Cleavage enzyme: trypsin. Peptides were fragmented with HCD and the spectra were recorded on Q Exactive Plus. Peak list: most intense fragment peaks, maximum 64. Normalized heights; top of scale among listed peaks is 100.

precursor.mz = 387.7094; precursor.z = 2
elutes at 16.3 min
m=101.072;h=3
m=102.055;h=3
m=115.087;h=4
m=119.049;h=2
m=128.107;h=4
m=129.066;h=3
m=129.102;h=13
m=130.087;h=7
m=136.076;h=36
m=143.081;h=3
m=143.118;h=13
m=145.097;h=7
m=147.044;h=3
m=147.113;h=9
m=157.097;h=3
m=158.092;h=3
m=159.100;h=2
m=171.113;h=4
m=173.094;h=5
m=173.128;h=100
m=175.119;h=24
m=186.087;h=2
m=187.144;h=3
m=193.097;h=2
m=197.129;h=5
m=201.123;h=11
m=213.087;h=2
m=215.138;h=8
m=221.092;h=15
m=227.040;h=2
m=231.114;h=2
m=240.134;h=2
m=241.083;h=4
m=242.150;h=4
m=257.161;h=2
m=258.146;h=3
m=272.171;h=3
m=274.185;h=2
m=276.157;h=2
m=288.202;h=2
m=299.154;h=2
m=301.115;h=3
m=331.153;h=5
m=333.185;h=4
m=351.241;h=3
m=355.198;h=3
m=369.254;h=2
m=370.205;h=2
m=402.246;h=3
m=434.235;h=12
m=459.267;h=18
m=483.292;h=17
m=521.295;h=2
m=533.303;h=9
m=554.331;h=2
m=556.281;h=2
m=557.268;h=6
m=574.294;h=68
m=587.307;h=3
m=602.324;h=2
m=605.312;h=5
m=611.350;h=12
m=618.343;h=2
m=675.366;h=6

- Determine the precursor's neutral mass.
  Evaluating 2 × (m/z − 1.00728) gives 773.404 Da.

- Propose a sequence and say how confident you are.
  YGAPPAAK
Confidence in the match: 85%

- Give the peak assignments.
  129.102,y1-H2O
130.087,y1-NH3
136.076,immonium Y
147.113,y1
193.097,a2
201.123,y2-NH3
221.092,b2
240.134,int. PAA
242.150,y5²⁺
483.292,y5
554.331,y6
557.268,b6
611.350,y7

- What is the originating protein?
  RING-type E3 ubiquitin transferase (AXG93_2024s1030, A0A176VL10), residues 387 to 394 (not unique: other genes encoding it, 1).